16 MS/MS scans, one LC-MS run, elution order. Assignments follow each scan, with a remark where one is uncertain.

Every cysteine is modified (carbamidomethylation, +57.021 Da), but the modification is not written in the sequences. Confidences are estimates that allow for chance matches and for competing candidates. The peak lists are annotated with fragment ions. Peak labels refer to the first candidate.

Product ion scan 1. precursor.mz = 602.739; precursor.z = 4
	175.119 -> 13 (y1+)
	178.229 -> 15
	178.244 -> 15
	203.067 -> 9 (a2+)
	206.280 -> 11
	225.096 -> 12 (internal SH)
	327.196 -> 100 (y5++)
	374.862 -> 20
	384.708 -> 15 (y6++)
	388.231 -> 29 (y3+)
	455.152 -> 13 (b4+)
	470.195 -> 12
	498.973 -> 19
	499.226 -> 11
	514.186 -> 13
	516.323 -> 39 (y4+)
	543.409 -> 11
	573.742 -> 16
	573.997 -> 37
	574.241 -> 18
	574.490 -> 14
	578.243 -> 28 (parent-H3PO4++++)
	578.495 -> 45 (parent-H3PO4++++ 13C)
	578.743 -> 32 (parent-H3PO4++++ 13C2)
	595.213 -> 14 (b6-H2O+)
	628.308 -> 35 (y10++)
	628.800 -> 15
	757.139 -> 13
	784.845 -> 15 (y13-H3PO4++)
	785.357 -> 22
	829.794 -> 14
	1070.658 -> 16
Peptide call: DDSHSAEDS[+79.9663]EDEKDDHKNVR
Match probability: 0.50
Could also be: DDSHS[+79.9663]AEDSEDEKDDHKNVR (0.30); DDS[+79.9663]HSAEDSEDEKDDHKNVR (0.05)

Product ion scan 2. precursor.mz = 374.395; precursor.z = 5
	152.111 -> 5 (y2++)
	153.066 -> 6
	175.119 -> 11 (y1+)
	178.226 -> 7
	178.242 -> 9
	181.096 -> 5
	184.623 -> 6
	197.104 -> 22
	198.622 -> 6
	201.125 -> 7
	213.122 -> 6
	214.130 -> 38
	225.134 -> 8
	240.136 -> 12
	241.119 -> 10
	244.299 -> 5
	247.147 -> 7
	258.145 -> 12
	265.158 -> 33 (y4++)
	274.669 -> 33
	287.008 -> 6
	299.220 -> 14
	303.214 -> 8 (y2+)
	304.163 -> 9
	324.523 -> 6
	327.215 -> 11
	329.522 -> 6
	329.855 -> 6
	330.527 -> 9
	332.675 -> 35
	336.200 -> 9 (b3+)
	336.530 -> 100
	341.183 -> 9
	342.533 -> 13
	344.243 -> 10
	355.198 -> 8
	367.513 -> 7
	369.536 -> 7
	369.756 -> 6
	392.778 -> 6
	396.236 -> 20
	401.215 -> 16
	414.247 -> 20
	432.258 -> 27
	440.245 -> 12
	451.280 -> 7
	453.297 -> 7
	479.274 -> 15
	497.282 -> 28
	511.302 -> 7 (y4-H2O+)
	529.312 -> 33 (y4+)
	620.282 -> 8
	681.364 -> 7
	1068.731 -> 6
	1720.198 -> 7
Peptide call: VHVNSVNPNYTGGEPKR
Match probability: 0.80
Could also be: VHVNSVNPNYTGGPEKR (0.10)

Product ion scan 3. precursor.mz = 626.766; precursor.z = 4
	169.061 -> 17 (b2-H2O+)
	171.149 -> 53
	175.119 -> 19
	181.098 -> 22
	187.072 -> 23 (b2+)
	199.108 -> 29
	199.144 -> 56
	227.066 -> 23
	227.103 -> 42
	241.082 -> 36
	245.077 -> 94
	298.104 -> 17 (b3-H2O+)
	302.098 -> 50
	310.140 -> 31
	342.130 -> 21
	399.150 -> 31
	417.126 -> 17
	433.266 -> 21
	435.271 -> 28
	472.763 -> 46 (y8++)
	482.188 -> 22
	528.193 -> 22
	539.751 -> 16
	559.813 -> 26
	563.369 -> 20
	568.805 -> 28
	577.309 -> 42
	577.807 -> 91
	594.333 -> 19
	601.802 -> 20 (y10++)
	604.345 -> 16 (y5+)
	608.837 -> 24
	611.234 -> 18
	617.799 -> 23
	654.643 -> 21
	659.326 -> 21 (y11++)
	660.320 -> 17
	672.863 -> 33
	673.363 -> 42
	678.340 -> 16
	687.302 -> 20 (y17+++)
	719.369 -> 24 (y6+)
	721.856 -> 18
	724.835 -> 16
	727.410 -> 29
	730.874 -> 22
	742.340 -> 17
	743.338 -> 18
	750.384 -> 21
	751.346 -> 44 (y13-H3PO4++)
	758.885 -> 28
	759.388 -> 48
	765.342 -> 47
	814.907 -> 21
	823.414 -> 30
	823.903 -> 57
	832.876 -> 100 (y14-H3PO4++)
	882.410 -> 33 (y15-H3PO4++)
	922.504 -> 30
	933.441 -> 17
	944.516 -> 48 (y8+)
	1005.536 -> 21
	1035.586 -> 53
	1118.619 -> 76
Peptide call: EGEEPTVYS[+79.9663]DDEEPKDETARK
Match probability: 0.99

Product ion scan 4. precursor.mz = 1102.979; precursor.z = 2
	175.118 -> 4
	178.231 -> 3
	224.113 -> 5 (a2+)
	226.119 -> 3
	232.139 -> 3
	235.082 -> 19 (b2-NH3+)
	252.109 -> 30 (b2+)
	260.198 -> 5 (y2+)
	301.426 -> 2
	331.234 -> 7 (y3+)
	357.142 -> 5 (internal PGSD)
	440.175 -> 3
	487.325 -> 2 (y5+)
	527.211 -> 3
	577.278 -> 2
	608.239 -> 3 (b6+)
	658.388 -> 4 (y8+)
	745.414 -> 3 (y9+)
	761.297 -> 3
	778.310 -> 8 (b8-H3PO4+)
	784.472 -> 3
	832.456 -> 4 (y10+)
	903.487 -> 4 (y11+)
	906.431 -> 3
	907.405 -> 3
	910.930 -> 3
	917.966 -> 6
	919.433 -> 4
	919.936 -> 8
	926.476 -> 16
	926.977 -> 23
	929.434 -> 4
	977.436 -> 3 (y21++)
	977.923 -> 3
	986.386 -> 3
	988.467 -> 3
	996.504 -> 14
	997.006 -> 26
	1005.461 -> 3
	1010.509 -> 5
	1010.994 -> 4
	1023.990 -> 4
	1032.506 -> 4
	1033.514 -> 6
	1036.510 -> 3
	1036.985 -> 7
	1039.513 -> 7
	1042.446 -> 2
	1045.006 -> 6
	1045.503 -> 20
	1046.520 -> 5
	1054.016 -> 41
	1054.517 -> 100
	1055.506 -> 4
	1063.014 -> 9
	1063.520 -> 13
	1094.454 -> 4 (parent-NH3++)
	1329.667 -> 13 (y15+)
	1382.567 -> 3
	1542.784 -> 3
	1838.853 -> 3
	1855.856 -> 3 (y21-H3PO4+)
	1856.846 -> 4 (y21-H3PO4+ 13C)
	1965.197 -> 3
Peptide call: NHPGSDTS[+79.9663]PEAEASSGGGGVALK
Match probability: 0.75
Could also be: NHPGSDT[+79.9663]SPEAEASSGGGGVALK (0.15)

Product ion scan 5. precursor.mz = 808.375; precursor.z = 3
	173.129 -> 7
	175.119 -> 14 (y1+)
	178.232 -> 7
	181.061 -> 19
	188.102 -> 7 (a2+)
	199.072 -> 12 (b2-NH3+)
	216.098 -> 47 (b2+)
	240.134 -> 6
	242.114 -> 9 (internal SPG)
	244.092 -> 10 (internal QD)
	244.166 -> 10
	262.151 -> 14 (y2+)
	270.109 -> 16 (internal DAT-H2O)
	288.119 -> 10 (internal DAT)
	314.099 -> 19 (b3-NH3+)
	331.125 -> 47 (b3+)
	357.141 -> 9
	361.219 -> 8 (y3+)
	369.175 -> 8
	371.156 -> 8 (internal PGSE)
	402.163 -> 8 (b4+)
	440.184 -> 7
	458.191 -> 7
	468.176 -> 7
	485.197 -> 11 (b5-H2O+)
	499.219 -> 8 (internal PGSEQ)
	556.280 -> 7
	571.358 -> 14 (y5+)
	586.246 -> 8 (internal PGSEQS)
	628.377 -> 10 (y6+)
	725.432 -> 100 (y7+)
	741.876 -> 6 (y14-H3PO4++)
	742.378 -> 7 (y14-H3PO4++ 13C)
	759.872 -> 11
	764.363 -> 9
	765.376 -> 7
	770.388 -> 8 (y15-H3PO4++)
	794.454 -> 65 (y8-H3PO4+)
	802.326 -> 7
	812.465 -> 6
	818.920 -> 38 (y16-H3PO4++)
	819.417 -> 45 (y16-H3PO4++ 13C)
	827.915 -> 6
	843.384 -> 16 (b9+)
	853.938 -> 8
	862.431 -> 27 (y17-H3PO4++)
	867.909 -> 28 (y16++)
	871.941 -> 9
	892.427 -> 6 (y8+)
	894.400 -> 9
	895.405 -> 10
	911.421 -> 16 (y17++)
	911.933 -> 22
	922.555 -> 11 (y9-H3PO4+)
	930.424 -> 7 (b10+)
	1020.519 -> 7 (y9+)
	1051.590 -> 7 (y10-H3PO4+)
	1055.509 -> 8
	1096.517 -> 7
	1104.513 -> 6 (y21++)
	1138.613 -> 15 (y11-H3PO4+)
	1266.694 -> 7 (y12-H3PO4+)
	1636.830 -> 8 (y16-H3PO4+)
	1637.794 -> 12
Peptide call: SQDATVSPGSEQSEKS[+79.9663]PGPIVSR
Match probability: 0.99

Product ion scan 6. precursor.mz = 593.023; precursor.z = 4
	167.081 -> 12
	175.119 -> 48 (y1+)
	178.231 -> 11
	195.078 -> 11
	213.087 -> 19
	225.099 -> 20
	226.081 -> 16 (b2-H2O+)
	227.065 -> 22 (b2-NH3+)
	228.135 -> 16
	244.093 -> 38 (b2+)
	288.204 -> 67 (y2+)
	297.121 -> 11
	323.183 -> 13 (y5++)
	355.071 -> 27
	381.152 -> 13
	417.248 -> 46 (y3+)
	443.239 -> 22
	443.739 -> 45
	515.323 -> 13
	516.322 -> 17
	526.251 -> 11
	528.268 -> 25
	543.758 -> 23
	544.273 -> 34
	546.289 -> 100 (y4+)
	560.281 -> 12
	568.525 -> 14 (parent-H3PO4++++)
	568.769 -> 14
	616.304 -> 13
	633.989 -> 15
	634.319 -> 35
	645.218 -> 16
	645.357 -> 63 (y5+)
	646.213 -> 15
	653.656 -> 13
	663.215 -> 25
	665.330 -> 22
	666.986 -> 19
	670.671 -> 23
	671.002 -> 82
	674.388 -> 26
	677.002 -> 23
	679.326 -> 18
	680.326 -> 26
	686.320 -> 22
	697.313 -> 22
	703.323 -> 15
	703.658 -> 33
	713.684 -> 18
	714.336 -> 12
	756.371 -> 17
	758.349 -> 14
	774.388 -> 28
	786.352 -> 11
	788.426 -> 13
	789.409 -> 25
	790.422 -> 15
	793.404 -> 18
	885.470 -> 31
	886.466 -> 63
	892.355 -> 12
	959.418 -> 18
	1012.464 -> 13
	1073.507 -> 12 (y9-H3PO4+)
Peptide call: DQQGQELKRDS[+79.9663]ETEVEELR
Match probability: 0.55
Could also be: DQQGQELKRDSET[+79.9663]EVEELR (0.40)

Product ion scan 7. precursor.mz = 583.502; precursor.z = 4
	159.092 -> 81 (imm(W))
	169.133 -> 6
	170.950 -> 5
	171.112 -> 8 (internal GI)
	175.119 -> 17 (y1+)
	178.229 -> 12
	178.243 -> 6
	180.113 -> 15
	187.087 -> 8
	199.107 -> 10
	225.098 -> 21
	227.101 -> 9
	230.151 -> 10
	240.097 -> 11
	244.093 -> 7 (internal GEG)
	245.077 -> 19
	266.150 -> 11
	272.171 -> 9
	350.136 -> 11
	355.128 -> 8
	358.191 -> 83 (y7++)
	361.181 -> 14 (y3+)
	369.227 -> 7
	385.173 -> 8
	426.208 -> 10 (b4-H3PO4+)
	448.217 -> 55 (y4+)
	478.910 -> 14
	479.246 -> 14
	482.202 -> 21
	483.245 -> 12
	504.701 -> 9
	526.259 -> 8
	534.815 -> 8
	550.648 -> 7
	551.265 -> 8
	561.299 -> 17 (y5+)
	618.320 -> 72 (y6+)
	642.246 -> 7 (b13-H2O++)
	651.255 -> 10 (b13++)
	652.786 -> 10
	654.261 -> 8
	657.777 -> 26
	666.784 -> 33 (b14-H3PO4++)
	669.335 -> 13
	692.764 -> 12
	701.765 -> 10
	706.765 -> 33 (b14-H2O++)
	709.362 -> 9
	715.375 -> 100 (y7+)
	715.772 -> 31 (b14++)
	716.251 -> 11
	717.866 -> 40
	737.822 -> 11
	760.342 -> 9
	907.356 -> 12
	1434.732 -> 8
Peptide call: EARS[+79.9663]PGHEGEGGGEWPGISGER
Match probability: 0.90

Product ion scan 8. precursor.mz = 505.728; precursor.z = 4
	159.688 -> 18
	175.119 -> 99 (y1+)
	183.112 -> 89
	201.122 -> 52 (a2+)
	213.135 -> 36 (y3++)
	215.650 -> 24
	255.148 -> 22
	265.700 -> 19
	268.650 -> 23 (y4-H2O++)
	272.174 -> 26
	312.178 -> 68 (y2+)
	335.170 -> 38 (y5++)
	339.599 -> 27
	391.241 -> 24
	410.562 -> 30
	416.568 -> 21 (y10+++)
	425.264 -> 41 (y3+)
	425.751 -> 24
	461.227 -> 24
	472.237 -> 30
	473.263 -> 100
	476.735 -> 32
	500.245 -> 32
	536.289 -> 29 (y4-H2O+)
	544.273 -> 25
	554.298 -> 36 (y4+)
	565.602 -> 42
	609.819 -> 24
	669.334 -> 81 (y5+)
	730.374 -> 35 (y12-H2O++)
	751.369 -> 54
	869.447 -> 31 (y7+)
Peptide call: EVS[+79.9663]M[+15.9949]DDHKLSLDELHR
Match probability: 0.60
Could also be: EVSM[+15.9949]DDHKLS[+79.9663]LDELHR (0.30)

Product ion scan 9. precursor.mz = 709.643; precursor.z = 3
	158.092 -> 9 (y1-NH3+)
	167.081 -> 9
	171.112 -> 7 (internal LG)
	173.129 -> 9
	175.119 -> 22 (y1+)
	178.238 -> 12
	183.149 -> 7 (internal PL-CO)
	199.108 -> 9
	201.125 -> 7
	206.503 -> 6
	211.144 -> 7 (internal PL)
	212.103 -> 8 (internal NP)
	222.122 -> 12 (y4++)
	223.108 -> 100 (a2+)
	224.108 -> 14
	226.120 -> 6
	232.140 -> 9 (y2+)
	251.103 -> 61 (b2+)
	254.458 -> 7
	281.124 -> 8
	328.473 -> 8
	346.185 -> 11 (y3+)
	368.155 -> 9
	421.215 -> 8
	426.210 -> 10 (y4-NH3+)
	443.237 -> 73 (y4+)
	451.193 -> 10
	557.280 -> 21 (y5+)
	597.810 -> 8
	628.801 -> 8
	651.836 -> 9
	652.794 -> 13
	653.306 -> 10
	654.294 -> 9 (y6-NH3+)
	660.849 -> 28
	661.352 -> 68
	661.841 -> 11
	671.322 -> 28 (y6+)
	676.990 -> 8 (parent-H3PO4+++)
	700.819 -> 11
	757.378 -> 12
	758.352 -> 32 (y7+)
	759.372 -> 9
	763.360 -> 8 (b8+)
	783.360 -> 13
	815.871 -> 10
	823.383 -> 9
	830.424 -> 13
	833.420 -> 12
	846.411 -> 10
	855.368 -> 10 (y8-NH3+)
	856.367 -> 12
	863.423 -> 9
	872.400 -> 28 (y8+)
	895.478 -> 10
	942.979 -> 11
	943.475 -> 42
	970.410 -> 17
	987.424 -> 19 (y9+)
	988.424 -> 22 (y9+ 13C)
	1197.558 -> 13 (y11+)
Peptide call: SYLGPGSTS[+79.9663]PLDNSNNPNGR
Match probability: 0.90
Could also be: SYLGPGS[+79.9663]TSPLDNSNNPNGR (0.05)

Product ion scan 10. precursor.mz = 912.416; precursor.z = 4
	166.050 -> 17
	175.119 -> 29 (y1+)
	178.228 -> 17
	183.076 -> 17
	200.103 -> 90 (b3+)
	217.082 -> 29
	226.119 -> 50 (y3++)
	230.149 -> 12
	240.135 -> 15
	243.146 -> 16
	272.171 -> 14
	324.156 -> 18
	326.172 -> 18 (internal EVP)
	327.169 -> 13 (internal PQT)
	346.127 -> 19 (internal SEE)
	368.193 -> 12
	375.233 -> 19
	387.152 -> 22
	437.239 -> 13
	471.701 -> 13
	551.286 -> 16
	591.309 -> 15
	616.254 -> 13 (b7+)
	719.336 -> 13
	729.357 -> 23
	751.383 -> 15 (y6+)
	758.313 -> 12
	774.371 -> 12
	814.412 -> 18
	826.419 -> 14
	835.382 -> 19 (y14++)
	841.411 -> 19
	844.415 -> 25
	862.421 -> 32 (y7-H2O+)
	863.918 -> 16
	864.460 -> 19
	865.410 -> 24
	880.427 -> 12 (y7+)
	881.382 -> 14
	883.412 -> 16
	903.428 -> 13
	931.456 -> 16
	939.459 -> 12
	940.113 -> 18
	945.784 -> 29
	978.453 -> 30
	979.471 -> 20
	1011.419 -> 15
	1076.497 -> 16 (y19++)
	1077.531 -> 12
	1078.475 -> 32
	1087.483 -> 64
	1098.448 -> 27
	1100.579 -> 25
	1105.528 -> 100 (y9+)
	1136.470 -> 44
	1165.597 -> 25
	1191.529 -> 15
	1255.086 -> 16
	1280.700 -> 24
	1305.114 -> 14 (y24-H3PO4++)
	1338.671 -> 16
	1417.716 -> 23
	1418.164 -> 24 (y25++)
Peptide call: AGAASEEVPQTS[+79.9663]LSSARPGTPSDHQPQEATQFER
Match probability: 0.20
Could also be: AGAASEEVPQTSLSS[+79.9663]ARPGTPSDHQPQEATQFER (0.20); AGAASEEVPQTSLSSARPGT[+79.9663]PSDHQPQEATQFER (0.15); AGAASEEVPQTSLS[+79.9663]SARPGTPSDHQPQEATQFER (0.15)

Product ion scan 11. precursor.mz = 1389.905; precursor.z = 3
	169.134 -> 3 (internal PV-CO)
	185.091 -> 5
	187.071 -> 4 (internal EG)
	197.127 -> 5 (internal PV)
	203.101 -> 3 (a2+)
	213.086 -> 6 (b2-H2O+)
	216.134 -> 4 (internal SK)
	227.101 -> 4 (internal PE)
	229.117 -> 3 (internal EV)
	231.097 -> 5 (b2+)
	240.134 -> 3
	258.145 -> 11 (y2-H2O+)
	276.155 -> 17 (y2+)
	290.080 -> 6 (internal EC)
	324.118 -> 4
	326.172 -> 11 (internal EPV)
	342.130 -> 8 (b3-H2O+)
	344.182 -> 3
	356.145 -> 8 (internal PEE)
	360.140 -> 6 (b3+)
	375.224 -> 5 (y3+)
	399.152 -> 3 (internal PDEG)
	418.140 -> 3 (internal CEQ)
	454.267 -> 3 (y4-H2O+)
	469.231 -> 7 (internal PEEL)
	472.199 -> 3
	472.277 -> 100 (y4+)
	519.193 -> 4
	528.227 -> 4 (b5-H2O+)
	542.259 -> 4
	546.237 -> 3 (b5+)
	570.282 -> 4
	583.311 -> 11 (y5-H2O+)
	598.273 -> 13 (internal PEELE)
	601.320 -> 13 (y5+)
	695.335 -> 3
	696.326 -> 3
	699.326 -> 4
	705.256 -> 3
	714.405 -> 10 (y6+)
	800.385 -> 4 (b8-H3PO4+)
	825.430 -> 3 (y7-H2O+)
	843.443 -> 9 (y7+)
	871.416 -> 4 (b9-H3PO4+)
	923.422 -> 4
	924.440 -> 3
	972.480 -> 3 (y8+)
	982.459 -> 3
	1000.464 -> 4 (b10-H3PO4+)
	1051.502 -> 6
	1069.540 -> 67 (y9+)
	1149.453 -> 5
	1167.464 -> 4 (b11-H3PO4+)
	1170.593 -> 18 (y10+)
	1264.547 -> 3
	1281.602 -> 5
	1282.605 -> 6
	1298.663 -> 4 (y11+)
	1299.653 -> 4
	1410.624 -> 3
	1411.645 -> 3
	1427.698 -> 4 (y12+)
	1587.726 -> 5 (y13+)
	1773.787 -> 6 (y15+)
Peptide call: ETEVSKGS[+79.9663]AES[+79.9663]PDEGITTTEGEGECEQTPEELEPVEK
Match probability: 0.60
Could also be: ETEVS[+79.9663]KGSAES[+79.9663]PDEGITTTEGEGECEQTPEELEPVEK (0.15)

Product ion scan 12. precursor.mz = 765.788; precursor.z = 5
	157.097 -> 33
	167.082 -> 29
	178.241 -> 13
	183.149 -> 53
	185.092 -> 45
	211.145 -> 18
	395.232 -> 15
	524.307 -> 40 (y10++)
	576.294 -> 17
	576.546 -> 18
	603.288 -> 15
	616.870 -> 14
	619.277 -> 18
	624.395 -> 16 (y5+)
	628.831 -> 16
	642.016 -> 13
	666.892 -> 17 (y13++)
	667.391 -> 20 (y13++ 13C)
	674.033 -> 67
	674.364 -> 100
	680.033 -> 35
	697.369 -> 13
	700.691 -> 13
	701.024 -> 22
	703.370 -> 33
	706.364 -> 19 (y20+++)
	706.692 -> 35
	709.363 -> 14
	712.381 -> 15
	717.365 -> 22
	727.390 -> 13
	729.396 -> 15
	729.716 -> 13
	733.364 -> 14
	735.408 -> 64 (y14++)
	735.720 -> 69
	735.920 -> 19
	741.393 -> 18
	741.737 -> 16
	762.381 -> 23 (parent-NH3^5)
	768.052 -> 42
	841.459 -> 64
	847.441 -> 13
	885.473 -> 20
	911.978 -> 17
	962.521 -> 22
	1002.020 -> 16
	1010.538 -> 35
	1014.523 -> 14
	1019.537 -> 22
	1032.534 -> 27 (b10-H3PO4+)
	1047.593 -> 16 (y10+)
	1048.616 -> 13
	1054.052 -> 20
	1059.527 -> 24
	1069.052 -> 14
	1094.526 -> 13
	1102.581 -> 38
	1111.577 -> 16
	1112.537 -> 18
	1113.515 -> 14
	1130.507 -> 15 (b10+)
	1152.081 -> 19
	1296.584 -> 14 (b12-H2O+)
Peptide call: IAKTPS[+79.9663]PPEEPSPLPSPTAS[+79.9663]PNHTLAPASPAPVRPR
Match probability: 0.15
Could also be: IAKTPS[+79.9663]PPEEPSPLPS[+79.9663]PTASPNHTLAPASPAPVRPR (0.10); IAKT[+79.9663]PSPPEEPSPLPSPTAS[+79.9663]PNHTLAPASPAPVRPR (0.10); IAKTPS[+79.9663]PPEEPS[+79.9663]PLPSPTASPNHTLAPASPAPVRPR (0.10)

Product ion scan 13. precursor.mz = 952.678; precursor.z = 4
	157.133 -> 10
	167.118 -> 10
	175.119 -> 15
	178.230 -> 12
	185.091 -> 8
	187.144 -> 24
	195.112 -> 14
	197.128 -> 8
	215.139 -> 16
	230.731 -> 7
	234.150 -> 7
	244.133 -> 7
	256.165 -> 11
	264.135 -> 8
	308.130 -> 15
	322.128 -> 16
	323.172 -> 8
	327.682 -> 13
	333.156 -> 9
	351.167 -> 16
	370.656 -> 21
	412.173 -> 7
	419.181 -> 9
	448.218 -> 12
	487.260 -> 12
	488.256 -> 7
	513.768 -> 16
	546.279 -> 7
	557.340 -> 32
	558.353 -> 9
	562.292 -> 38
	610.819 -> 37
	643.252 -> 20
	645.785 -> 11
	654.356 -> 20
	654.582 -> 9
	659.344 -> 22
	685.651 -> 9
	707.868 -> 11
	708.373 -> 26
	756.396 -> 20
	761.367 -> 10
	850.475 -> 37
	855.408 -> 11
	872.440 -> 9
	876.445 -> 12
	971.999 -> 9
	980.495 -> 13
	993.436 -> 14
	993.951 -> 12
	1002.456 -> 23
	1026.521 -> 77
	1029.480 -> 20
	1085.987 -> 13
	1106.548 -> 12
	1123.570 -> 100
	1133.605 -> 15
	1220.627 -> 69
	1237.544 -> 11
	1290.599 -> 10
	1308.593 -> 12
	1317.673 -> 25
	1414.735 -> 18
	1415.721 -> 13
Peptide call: no confident match

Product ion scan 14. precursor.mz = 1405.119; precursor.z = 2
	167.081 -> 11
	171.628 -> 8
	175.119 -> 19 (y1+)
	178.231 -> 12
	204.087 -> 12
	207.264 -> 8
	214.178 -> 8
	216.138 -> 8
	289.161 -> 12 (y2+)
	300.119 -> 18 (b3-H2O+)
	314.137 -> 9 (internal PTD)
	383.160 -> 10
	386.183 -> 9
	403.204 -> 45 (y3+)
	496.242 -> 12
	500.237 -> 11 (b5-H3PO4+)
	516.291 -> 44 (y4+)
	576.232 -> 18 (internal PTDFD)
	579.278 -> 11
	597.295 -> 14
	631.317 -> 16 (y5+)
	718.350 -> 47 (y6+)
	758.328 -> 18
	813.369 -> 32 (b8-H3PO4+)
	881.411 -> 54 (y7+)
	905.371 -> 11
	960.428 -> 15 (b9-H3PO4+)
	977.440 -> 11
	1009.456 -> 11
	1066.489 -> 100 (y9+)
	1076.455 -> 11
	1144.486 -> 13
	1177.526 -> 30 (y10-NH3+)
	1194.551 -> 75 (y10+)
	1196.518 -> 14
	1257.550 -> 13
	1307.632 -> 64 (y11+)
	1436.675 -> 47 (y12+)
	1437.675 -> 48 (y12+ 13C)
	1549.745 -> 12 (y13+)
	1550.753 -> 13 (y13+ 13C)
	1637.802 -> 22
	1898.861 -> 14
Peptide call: [+42.0106]-SSTLS[+79.9663]PTDFDSLEIQGQYSDINNR
Match probability: 0.60
Could also be: [+42.0106]-SST[+79.9663]LSPTDFDSLEIQGQYSDINNR (0.20); [+42.0106]-S[+79.9663]STLSPTDFDSLEIQGQYSDINNR (0.10); [+42.0106]-SS[+79.9663]TLSPTDFDSLEIQGQYSDINNR (0.10)

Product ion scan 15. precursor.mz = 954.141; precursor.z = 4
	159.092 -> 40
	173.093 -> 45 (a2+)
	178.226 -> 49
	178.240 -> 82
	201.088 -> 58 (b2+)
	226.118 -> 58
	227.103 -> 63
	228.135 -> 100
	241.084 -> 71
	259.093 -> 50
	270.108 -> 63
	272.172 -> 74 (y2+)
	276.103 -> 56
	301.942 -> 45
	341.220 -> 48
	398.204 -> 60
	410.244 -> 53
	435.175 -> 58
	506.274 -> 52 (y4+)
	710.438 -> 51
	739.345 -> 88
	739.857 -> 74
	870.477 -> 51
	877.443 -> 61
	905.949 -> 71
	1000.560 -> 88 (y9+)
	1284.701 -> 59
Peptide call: AEEEECENDGVGGSLLCSYGT[+79.9663]PPDS[+79.9663]PGNLLSFPR
Match probability: 0.15
Could also be: AEEEECENDGVGGSLLCS[+79.9663]YGTPPDS[+79.9663]PGNLLSFPR (0.10); AEEEECENDGVGGS[+79.9663]LLCSYGTPPDS[+79.9663]PGNLLSFPR (0.10); AEEEECENDGVGGSLLCS[+79.9663]YGT[+79.9663]PPDSPGNLLSFPR (0.05)

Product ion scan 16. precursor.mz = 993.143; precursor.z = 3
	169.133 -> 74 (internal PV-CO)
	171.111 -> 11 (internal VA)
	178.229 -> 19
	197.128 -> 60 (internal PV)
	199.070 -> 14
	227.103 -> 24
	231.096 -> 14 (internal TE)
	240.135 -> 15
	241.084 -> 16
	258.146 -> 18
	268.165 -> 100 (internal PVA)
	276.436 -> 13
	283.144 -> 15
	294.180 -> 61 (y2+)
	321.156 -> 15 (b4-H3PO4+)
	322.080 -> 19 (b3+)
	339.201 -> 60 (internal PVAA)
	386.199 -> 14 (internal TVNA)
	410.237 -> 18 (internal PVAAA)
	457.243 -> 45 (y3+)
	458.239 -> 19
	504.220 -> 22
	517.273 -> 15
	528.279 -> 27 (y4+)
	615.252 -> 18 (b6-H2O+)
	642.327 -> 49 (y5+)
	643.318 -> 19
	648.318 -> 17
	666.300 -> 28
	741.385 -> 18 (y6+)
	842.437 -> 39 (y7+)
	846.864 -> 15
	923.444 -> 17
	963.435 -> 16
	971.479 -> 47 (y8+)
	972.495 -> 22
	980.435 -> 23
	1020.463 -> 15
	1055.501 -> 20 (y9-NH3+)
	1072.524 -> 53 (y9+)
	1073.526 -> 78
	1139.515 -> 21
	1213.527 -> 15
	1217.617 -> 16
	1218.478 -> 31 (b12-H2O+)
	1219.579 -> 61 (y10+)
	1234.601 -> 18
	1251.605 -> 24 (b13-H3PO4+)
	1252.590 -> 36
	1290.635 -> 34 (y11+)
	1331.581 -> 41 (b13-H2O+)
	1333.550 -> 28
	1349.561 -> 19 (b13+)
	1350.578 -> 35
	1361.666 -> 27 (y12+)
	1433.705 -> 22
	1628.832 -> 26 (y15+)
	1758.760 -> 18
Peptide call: GPS[+79.9663]PLTMGAQDTLPVAAAFTETVNAYFK
Match probability: 0.98

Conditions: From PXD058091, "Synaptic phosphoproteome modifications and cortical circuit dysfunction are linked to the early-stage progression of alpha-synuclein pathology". Sampled organism(s): Mus musculus. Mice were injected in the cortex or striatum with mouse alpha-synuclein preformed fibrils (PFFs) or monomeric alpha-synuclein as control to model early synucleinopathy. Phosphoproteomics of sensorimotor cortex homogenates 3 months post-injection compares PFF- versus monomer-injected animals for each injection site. The sample: strain: C57; material: sensorimotor cortex homogenate; treatment: monomeric alpha-synuclein (control); time: 3 months post-injection; extract: phosphopeptide enrichment (PolyMAC). Protein cleavage by trypsin. MS2 spectra: HCD, acquired on Orbitrap Fusion Lumos.